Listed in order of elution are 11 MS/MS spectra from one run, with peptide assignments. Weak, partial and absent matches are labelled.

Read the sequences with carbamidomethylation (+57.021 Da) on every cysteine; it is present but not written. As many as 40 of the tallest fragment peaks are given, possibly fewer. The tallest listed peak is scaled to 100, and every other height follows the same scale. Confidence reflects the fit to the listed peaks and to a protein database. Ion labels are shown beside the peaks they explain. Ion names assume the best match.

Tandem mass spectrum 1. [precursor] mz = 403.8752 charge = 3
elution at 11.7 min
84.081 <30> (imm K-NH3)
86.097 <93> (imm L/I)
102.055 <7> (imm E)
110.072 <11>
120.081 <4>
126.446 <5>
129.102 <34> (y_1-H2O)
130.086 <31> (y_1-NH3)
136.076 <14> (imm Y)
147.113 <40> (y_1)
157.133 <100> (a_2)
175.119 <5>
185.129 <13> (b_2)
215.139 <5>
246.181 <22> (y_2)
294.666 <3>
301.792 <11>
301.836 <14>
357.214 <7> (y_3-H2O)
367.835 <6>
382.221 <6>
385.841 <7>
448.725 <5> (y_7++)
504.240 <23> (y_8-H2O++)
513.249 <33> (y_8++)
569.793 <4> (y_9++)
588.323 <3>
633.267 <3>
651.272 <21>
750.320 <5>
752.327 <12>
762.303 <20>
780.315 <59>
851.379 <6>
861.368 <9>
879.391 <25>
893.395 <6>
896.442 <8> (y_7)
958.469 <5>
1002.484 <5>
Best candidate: AIESYRDEVK [confident]
Mods: none; Share of listed intensity explained: 64%; From protein: 3-methyl-2-oxobutanoate hydroxymethyltransferase (SMACR_06997, A0A8S8ZMX3); Taxon: Sordaria macrospora

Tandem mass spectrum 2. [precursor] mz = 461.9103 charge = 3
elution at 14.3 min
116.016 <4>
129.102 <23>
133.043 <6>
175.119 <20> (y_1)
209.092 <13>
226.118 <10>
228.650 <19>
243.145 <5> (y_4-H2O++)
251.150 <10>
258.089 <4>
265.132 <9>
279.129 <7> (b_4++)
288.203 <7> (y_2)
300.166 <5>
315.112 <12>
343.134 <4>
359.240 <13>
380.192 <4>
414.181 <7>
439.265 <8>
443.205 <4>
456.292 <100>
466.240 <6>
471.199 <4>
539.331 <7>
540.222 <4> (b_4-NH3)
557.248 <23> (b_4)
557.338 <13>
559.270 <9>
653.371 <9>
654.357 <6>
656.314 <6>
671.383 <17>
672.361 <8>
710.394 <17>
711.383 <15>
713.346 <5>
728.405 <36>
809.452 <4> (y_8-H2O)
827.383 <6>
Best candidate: (ac)-M(ox)NRPGAVPQSLR [likely] / (ac)-M(ox)NRPGVAPQSLR [unlikely]
These differ by one swap of neighbours.

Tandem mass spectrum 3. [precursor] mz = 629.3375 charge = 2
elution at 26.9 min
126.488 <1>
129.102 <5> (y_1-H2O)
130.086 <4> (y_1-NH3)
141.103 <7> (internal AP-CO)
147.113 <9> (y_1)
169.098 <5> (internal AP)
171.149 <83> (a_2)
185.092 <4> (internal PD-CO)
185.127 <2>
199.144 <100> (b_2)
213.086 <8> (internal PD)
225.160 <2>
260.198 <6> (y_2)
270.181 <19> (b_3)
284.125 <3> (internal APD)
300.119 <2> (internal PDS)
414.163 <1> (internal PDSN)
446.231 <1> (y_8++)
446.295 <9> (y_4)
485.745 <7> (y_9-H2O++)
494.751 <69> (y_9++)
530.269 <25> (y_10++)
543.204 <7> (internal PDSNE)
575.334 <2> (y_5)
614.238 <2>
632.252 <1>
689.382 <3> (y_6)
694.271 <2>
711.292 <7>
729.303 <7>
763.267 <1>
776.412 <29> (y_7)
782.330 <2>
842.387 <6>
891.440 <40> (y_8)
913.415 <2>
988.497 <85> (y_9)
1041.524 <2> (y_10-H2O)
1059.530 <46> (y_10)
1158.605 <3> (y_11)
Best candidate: VVAPDSNESVIK [confident]
Mods: none; Share of listed intensity explained: 94%; From protein: Uncharacterized protein (SMACR_03706, A0A8S8ZZQ9); Taxon: Sordaria macrospora

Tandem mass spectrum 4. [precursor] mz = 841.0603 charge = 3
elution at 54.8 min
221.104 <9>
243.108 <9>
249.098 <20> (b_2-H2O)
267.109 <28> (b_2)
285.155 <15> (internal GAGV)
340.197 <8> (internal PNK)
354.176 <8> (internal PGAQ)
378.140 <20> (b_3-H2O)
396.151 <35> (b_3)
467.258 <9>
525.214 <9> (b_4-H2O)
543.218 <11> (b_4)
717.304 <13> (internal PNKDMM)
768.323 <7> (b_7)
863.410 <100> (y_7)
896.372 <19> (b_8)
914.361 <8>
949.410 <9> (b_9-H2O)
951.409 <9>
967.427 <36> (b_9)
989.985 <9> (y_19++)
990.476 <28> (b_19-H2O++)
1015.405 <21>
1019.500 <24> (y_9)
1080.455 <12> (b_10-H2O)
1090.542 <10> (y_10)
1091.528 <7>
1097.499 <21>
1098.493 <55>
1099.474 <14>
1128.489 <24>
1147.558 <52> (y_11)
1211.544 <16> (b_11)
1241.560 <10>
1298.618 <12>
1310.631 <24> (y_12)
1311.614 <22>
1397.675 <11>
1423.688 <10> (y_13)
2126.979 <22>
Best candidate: EHEFPGAQAMLYGAGVPNKDMMK [confident]
Mods: none; Share of listed intensity explained: 67%; From protein: dihydroxy-acid dehydratase (SMACR_02039, A0A8S8ZSF6); Taxon: Sordaria macrospora

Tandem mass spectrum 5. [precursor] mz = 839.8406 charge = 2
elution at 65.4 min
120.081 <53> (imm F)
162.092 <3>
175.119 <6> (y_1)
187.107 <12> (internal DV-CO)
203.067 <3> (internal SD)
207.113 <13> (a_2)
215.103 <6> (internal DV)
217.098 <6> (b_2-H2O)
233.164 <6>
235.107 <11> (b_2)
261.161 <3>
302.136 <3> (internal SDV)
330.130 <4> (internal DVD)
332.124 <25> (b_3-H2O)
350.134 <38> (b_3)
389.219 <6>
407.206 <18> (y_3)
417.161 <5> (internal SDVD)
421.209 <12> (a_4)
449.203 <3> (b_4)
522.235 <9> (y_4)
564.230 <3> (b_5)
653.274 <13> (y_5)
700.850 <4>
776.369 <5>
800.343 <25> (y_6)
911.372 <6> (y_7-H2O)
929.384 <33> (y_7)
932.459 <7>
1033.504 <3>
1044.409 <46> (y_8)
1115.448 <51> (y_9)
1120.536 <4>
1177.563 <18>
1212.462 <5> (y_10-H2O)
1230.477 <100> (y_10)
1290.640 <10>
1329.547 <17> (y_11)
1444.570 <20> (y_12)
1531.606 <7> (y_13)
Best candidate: FSDVDADEFMDTMR [confident]
Mods: none; Share of listed intensity explained: 89%; From protein: Uncharacterized protein (SMACR_04100, A0A8S8ZIG9); Taxon: Sordaria macrospora

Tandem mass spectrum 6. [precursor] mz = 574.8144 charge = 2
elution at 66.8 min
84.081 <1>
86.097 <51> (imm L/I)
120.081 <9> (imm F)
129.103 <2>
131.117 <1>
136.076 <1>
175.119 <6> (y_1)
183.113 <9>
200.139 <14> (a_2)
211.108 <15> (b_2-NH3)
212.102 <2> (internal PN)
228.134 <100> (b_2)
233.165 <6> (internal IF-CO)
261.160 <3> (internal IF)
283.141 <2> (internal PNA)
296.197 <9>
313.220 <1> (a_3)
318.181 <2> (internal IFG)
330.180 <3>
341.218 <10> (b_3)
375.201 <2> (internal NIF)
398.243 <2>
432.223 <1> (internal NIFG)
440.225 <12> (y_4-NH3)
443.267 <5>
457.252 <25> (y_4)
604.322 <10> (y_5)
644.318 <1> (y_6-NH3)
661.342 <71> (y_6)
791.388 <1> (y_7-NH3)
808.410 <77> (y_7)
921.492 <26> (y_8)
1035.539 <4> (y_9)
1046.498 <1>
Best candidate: LNIFGFPNAR [confident]
Mods: none; Share of listed intensity explained: 93%; From protein: Carboxylic ester hydrolase (SMACR_04696, A0A8S8ZTG2); Taxon: Sordaria macrospora

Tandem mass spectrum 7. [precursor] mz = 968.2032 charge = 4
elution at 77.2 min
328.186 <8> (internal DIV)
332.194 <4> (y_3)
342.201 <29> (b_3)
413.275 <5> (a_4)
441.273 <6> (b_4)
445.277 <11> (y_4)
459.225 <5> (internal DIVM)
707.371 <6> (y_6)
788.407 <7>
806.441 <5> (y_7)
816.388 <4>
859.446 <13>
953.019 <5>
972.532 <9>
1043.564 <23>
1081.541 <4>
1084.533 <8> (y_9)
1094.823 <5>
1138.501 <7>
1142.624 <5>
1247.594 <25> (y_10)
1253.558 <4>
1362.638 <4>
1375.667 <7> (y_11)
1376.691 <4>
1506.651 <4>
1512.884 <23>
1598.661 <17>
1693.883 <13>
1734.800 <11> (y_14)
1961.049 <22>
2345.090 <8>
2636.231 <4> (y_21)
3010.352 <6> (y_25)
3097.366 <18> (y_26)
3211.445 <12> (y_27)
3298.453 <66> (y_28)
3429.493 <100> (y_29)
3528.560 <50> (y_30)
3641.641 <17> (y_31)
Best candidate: IDIVMSNSGTESWDKTEEITEEKYDYVFDLNAK [confident]
Mods: none; Share of listed intensity explained: 69%; From protein: Putative tetrahydroxynaphthalene reductase (teh, A7DWM4); Taxon: Sordaria macrospora

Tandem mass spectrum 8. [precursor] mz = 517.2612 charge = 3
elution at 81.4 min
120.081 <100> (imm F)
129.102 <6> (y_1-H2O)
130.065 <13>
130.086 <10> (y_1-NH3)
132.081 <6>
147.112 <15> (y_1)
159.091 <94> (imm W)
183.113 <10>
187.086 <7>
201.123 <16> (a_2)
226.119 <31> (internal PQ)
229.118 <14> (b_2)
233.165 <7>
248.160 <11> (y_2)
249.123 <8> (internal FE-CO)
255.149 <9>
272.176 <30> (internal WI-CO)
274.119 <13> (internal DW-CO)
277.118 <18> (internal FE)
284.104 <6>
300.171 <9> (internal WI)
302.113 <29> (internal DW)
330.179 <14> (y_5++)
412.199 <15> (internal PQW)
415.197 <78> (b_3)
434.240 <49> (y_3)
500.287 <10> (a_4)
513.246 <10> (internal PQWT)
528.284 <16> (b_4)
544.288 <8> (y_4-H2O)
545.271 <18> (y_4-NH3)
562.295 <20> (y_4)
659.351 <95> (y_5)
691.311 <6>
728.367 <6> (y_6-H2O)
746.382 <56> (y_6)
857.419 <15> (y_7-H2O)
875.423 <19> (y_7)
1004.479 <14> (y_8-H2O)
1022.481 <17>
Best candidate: LDWIFESPQWTK [confident]
Mods: none; Share of listed intensity explained: 91%; From protein: Calpain catalytic domain-containing protein (SMACR_04079, A0A8S8ZMG9); Taxon: Sordaria macrospora

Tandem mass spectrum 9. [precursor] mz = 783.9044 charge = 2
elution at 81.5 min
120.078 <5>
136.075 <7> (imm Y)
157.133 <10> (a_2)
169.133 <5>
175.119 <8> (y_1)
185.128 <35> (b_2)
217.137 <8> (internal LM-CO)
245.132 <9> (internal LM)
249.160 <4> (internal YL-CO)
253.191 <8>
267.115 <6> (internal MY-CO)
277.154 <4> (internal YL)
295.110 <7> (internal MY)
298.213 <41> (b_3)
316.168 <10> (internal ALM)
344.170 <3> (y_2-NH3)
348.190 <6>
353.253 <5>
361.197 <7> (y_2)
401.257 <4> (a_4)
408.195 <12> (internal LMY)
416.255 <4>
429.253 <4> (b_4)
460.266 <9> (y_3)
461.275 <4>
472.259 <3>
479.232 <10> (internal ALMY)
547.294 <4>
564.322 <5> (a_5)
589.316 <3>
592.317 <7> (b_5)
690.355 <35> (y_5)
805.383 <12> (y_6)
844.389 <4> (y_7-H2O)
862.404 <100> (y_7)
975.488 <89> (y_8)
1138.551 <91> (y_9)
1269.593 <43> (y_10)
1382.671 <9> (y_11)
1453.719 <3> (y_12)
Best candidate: LALMYLGDTEVWR [confident]
Mods: none; Share of listed intensity explained: 93%; From protein: Peptide N-acetyl-beta-D-glucosaminyl asparaginase amidase A N-terminal domain-containing protein (SMACR_08359, A0A8S8ZKQ0); Taxon: Sordaria macrospora

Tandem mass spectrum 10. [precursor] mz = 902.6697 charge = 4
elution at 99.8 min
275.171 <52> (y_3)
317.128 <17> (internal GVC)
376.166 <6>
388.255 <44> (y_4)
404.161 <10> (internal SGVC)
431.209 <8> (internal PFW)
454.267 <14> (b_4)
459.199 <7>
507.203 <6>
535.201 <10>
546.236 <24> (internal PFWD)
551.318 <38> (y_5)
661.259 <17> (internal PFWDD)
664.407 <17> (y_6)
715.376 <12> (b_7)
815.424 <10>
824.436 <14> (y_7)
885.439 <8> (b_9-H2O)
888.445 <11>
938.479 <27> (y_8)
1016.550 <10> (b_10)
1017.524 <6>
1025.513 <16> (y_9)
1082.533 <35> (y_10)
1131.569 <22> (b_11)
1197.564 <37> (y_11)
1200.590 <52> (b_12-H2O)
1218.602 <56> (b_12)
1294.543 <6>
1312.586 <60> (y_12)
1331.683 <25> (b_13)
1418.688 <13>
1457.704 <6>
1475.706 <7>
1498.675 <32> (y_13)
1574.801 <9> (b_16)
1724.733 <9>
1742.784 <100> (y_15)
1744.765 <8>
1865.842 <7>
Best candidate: KDPIGGFTSLDSISGVCMPFWDDGSNCLYLAGK [confident]
Mods: only the fixed ones; Share of listed intensity explained: 87%; From protein: Coronin (SMACR_02227, A0A8S8ZN49); Taxon: Sordaria macrospora

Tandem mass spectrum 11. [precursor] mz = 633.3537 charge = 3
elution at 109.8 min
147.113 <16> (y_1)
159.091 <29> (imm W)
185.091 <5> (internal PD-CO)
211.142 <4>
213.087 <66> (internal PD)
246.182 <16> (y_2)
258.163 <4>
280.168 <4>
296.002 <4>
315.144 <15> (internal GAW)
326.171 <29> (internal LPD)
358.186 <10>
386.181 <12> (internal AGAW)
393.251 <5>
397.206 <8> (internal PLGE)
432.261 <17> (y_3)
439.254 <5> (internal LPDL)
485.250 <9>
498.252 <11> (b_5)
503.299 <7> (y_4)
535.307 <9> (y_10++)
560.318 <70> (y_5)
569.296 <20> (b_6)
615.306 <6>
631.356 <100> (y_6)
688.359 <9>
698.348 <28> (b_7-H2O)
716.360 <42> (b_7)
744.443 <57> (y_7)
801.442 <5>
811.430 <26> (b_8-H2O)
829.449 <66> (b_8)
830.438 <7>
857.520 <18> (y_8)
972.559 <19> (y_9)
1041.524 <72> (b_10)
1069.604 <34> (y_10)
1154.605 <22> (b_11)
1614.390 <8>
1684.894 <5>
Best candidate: TPLGEAFLPDLLAGAWVK [confident]
Mods: none; Share of listed intensity explained: 91%; From protein: Uncharacterized protein (SMACR_03273, A0A8S9A4T7); Taxon: Sordaria macrospora

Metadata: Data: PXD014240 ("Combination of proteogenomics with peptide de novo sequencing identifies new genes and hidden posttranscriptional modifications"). The sample is from Sordaria macrospora. Conditions of this sample: strain: R19027 (wild type); genotype: wild type; genome: PRJNA391581; material: mycelium; time: 7 days; medium: BMM liquid medium; method: trypsin digestion, pH 8. The proteins had been digested by trypsin.